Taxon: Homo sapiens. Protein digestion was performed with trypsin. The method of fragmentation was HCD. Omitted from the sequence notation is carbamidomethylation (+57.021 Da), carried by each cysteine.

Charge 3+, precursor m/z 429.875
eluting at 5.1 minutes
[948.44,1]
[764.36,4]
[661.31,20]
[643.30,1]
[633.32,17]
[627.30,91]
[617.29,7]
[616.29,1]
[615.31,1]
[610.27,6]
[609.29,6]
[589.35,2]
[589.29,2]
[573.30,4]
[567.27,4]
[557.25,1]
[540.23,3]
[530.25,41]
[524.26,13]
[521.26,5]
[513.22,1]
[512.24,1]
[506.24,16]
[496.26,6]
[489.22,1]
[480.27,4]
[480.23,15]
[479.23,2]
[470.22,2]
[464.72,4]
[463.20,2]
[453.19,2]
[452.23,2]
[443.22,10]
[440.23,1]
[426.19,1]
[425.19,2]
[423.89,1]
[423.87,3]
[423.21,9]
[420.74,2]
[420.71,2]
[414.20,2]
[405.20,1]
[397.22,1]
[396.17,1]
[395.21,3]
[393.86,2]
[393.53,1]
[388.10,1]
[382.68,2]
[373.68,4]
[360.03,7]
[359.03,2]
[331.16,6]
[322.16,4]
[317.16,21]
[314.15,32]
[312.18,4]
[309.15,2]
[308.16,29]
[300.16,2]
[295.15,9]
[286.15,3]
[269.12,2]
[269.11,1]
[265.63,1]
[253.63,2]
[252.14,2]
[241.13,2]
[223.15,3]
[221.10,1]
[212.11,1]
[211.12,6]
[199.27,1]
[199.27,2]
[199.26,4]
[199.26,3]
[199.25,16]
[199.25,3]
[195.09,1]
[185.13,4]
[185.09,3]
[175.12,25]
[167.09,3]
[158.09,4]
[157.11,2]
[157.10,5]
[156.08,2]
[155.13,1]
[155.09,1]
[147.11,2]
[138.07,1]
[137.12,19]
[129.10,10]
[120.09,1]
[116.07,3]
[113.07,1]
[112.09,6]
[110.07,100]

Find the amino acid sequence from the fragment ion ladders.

The precursor at m/z 429.875, charge 3+, has a neutral mass of 1286.603 Da.

y ladder, read from the C-terminal end, beginning with water plus a proton (19.018):
y1 175.12: +156.10 = R
y2 312.18: +137.06 = H
y3 443.22: +131.04 = M
y4 530.25: +87.03 = S
y5 627.30: +97.05 = P
y6 764.36: +137.06 = H
From the final y ion to the whole peptide (MH+): 523.25 = a gap (residues unknown)

From a start of one proton (1.007), the b ions read from the N-terminal end:
b2 286.15: +285.14 = a gap that could be E + R, or V + W
b3 423.21: +137.06 = H
b4 524.26: +101.05 = T
b5 661.31: +137.05 = H

From these steps alone: <gap 285.14>HTHPSMHR.

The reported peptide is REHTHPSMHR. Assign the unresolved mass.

RE accounts for the 285.14 gap (calc. 285.144).
Whole peptide: calculated 1286.605 Da, measured 1286.603.

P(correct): 99%
What each peak is:
immonium H	110.07
immonium R-17	112.09
internal PS-28	157.10
y1-18	157.11
y1-17	158.09
y1	175.12
internal PS	185.09
b3(2+)	212.11
b4-18(2+)	253.63
y4(2+)	265.63
internal MH	269.11
b2-17	269.12
b2	286.15
y2-17	295.15
y2	312.18
y5(2+)	314.15
b5-18(2+)	322.16
b5(2+)	331.16
y6-18(2+)	373.68
y6(2+)	382.68
a3	395.21
b3-18	405.20
b7-18(2+)	414.20
b3	423.21
precursor-18(3+)	423.87
y3-17	426.19
y3	443.22
internal HPSM	453.19
a4	496.26
b4-18	506.24
y4-18	512.24
y4-17	513.22
b4	524.26
y4	530.25
b9(2+)	557.25
y5-18	609.29
y5-17	610.27
y5	627.30
a5	633.32
b5-18	643.30
b5	661.31
y6	764.36